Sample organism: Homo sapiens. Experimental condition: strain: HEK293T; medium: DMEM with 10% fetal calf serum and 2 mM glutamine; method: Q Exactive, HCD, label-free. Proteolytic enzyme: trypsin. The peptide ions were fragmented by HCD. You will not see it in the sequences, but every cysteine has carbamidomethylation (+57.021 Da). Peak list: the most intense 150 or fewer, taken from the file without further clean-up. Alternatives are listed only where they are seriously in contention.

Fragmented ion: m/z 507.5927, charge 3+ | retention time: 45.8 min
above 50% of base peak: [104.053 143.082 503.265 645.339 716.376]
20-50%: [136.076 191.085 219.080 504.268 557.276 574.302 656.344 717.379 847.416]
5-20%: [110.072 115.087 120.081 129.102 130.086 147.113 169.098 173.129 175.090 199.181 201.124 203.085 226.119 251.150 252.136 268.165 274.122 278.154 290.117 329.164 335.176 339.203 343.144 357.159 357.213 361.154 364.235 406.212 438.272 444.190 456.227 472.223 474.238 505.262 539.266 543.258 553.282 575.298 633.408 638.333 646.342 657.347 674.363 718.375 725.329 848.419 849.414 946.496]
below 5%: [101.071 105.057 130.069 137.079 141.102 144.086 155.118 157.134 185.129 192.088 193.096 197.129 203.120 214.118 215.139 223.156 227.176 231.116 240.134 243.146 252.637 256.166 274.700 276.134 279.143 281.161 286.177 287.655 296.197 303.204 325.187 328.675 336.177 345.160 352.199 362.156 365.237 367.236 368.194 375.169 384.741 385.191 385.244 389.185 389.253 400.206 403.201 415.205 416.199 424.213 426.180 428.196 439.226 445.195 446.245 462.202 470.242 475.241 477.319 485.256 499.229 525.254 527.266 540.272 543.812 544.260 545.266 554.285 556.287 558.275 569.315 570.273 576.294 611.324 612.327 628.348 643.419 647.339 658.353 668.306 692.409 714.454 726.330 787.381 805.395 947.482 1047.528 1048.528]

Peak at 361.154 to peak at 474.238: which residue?
The residue mass of leucine or isoleucine (L/I) is 113.084, which matches the gap of 113.084.

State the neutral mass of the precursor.
1519.756 Da, calculated as (m/z − 1.00728) × 3.

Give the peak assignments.
104.05 imm. M, 105.06 imm. M+i, 115.09 internal AA-CO, 129.10 y(1)-H2O, 130.09 y(1)-NH3, 141.10 internal AP-CO, 143.08 internal AA, 144.09 internal AA+i, 147.11 y(1), 157.13 internal AL-CO, 169.10 internal AP, 173.13 internal TV-CO, 175.09 internal MA-CO, 185.13 internal AL, 191.09 a(2), 192.09 a(2)+i, 197.13 internal LT-H2O, 201.12 internal TV, 203.09 internal MA, 203.12 internal VM-CO, 214.12 internal AAA, 215.14 internal LT, 219.08 b(2), 226.12 internal PAG, 231.12 internal VM, 240.13 internal AAP, 252.14 y(5)^2, 252.64 y(5)^2+i, 256.17 internal AAL, 268.17 internal ALT-H2O, 274.12 internal MAA, 278.15 y(2), 279.14 y(6)-NH3^2, 286.18 internal ALT, 287.66 y(6)^2, 290.12 b(3), 335.18 y(3), 336.18 y(3)+i, 343.14 b(4)-H2O, 345.16 internal MAAA, 357.16 internal PAGM, 357.21 internal AALT, 361.15 b(4), 362.16 b(4)+i, 385.24 internal ALTV, 389.19 y(4)-NH3, 403.20 internal TVMA, 406.21 y(4), 424.21 y(9)^2, 446.25 a(5), 456.23 b(5)-H2O, 474.24 b(5), 475.24 b(5)+i, 503.27 y(5), 504.27 y(5)+i, 557.28 b(6)-H2O, 558.28 b(6)-H2O+i, 574.30 y(6), 645.34 y(7), 646.34 y(7)+i, 647.34 y(7)+2i, 656.34 b(7)-H2O, 657.35 b(7)-H2O+i, 658.35 b(7)-H2O+2i, 716.38 y(8), 717.38 y(8)+i, 787.38 b(8)-H2O, 805.40 b(8), 847.42 y(9), 848.42 y(9)+i, 849.41 y(9)+2i, 1047.53 y(11), 1048.53 y(11)+i

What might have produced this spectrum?
SMAALTVMAAAPAGMK - 0.99

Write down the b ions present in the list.
b2, b3, b4, b5 and b8.

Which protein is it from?
DNA-binding protein RFX7 (RFX7, Q2KHR2), residues 258 to 273.

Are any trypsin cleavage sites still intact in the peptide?
Missed sites: 0.

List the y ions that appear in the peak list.
y1, y2, y3, y4, y5, y6, y7, y8, y9 and y11.